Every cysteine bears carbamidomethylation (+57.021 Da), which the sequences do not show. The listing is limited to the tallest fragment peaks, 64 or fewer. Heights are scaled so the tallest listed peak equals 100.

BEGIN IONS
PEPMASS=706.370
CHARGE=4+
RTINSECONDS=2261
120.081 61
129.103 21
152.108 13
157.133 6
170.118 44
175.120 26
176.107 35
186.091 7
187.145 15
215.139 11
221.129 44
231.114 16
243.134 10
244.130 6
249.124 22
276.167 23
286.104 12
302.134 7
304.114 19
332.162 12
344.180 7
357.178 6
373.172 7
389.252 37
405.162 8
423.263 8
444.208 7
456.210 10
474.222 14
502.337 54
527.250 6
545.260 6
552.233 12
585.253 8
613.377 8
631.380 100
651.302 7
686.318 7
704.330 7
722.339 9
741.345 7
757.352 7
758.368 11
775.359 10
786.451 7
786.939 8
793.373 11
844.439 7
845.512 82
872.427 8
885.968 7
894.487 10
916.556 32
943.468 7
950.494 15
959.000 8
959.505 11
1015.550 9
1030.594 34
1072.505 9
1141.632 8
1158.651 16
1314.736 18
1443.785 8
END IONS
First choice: FTTSDVAAIETDKEGVQNAK[hydroxyisobutyryl]EILTR
Estimated confidence: 0.90
Mods: hydroxyisobutyrylation on K20 | Monoisotopic mass: 2821.4345 Da | Intensity explained: 78% | Backbone bonds with an ion: 19 of 24 | Neutral mass: 2821.451 Da | Order not shown by the fragments: F1-T2, T3-D5, T11-D12, G15-V16
What each peak is:
- 175.120: y1
- 276.167: y2
- 389.252: y3
- 502.337: y4
- 631.380: y5
- 845.512: y6
- 423.263: y6^2+
- 916.556: y7
- 1030.594: y8
- 1158.651: y9
- 1314.736: y11
- 1443.785: y12
- 786.451: y13^2+
- 894.487: y15^2+
- 959.000: y16^2+
- 1015.550: y17^2+
- 249.124: b2
- 552.233: b5
- 651.302: b6
- 722.339: b7
- 793.373: b8
- 613.377: y5-H2O
- 1141.632: y9-NH3
- 885.968: y15-NH3^2+
- 950.494: y16-NH3^2+
- 231.114: b2-H2O
- 332.162: b3-H2O
- 704.330: b7-H2O
- 775.359: b8-H2O
- 221.129: a2
- 187.145: int LT-CO
- 215.139: int LT
- 243.134: int IE
- 244.130: int DK
- 286.104: int TSD-H2O
- 302.134: int SDV
- 304.114: int TSD
- 344.180: int K[hydroxyisobutyryl]E
- 357.178: int DVAA
- 373.172: int DKE
- 405.162: int TTSD
- 474.222: int ETDK
- 120.081: imm(F)
- 959.505: y16^2+ 13C

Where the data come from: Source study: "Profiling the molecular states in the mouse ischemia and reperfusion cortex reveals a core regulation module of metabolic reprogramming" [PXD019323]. Source species: Mus musculus. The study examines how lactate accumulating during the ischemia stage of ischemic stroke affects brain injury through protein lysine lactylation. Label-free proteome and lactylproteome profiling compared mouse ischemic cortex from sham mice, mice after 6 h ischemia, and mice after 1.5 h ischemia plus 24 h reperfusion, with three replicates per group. The protein sample was treated with trypsin for digestion. Instrument used: Q Exactive Plus. Fragmentation used: HCD.